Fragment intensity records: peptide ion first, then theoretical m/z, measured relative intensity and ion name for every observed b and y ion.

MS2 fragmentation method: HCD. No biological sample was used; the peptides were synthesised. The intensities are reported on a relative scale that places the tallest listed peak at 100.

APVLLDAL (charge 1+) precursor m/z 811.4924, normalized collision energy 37
132.102	3	y1
169.097	79	b2
203.139	5	y2
268.166	100	b3
318.166	2	y3
381.250	47	b4
494.334	5	b5
609.361	5	b6

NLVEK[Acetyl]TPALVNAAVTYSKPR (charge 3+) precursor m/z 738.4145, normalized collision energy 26
175.119	1	y1
228.134	35	b2
272.172	7	y2
327.203	29	b3
376.208	1	y6^2
400.267	1	y3
456.245	5	b4
487.299	4	y4
553.801	4	y10^2
603.336	3	y11^2
626.351	4	b5
646.864	1	b12^2
650.362	6	y5
659.878	3	y12^2
682.383	1	b13^2
695.396	4	y13^2
727.398	6	b6
743.922	100	y14^2
751.410	11	y6
782.441	3	b15^2
794.446	58	y15^2
850.478	9	y7
879.499	36	y16^2
895.488	1	b8
907.488	1	b17^2
921.515	11	y8
944.020	68	y17^2
971.536	1	b18^2
992.552	6	y9
993.555	51	y18^2
1106.595	19	y10
1205.664	10	y11
1318.748	4	y12
1486.838	16	y14
1587.885	1	y15

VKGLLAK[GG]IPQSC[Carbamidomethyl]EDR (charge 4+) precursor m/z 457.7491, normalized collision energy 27
175.119	12	y1
228.171	6	b2
285.192	2	b3
290.113	6	y4^2
290.146	11	y2
333.629	5	y5^2
397.659	2	y6^2
398.276	9	b4
412.771	10	b7^2
419.188	21	y3
446.185	100	y7^2
469.313	15	b8^2
502.727	11	y8^2
511.360	15	b5
579.219	26	y4
582.397	9	b6
623.796	6	y9^2
659.314	6	y10^2
666.251	68	y5
794.310	13	y6
824.535	18	b7
891.362	56	y7
937.619	4	b8
1004.447	4	y8

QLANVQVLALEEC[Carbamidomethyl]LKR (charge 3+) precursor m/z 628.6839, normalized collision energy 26
175.119	10	y1
242.150	14	b2
303.214	2	y2
313.187	5	b3
353.189	2	y5^2
417.711	4	y6^2
474.253	11	y7^2
509.771	19	y8^2
526.298	2	b5
566.313	40	y9^2
576.329	6	y4
615.847	51	y10^2
654.357	4	b6
679.877	83	y11^2
705.371	13	y5
729.411	50	y12^2
753.425	4	b7
786.432	43	y13^2
821.951	100	y14^2
834.414	21	y6
878.493	12	y15^2
947.498	21	y7
1018.535	25	y8
1131.619	17	y9
1230.688	6	y10
1358.746	1	y11

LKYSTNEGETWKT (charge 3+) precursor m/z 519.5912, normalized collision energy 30
120.066	53	y1
242.186	51	b2
248.160	100	y2
268.147	24	y4^2
354.190	10	b6^2
405.250	15	b3
418.711	12	b7^2
434.240	50	y3
447.222	5	b8^2
535.287	81	y4
593.329	11	b5
664.330	31	y5
707.372	32	b6
721.352	96	y6
722.341	46	y12^2
836.415	8	b7
850.394	25	y7
893.436	9	b8
964.437	6	y8
1022.479	6	b9
1123.527	5	b10
1152.517	3	y10
1309.606	3	b11

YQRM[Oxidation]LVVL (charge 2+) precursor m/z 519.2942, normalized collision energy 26
132.102	14	y1
231.170	41	y2
292.129	3	b2
330.239	1	y3
354.679	19	b5^2
404.213	58	b6^2
448.230	1	b3
453.747	17	b7^2
595.266	4	b4
708.350	19	b5
746.459	5	y6
807.418	100	b6
874.518	1	y7
906.487	25	b7